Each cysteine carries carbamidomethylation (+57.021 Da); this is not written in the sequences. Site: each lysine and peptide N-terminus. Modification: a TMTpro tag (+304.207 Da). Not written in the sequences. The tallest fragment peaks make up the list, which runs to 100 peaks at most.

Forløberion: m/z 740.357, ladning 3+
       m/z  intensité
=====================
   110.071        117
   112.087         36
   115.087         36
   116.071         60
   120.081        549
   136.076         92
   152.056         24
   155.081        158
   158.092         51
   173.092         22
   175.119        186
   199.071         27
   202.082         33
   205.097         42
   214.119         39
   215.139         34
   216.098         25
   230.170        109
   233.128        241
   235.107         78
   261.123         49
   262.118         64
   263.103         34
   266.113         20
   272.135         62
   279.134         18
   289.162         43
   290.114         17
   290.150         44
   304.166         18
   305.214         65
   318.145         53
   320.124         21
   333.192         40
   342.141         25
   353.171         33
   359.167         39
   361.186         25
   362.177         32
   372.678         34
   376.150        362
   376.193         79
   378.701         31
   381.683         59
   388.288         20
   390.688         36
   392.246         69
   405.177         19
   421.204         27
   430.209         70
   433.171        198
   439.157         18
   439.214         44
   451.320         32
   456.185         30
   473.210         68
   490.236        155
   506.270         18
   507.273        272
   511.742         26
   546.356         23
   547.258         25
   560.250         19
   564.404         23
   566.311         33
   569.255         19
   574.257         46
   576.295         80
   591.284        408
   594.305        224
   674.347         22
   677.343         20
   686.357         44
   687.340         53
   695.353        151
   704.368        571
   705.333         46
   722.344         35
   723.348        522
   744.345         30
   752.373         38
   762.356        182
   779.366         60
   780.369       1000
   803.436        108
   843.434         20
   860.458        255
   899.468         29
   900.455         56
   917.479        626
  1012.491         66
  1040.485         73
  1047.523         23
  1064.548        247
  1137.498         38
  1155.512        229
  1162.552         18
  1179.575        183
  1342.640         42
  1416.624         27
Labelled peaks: {"175.12": "y1+", "289.16": "y2+", "376.19": "y3+", "490.24": "y4+", "591.28": "y5+", "704.37": "y6+", "803.44": "y7+", "860.46": "y8+", "917.48": "y9+", "1064.55": "y10+", "1179.58": "y11+", "1342.64": "y12+", "392.25": "b1+", "507.27": "b2+", "594.31": "b3+", "723.35": "b4+", "780.37": "b5+", "1040.49": "b7+", "1155.51": "b8+", "1416.62": "b11+", "158.09": "y1-NH3+", "272.14": "y2-NH3+", "359.17": "y3-NH3+", "473.21": "y4-NH3+", "574.26": "y5-NH3+", "686.36": "y6-H2O+", "687.34": "y6-NH3+", "843.43": "y8-NH3+", "899.47": "y9-H2O+", "900.46": "y9-NH3+", "1047.52": "y10-NH3+", "1162.55": "y11-NH3+", "576.30": "b3-H2O+", "705.33": "b4-H2O+", "762.36": "b5-H2O+", "1137.50": "b8-H2O+", "566.31": "a3+", "695.35": "a4+", "752.37": "a5+", "1012.49": "a7+", "155.08": "int. GP", "202.08": "int. NS", "205.10": "int. FG", "214.12": "int. GGV", "215.14": "int. LT", "216.10": "int. TN", "233.13": "int. PY-CO", "235.11": "int. DF-CO", "261.12": "int. PY", "262.12": "int. FGG", "263.10": "int. DF", "318.15": "int. GPY", "320.12": "int. DFG", "361.19": "int. FGGV", "376.15": "int. PYD", "433.17": "int. GPYD", "112.09": "imm(R-NH3)", "120.08": "imm(F)", "136.08": "imm(Y)", "305.21": "intact tag"}
Candidate: SDSEGPYDFGGVLTNSNR
How sure: 0.99
Alternatives: nothing close
Mods: only the fixed ones; Formula: C88[13C]7H144N24[15N]2O35; Calculated monoisotopic mass: 2218.0463 Da; Cleavages seen: 17 of 17; Source protein: Protein SCAI (SCAI, Q8N9R8); Protein positions: 378-395; Organism: Homo sapiens

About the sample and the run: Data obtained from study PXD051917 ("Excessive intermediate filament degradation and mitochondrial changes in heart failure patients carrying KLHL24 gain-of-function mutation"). Taxonomy: Homo sapiens. The protease used was trypsin. The spectra come from Orbitrap Exploris 480, and fragmentation was by HCD.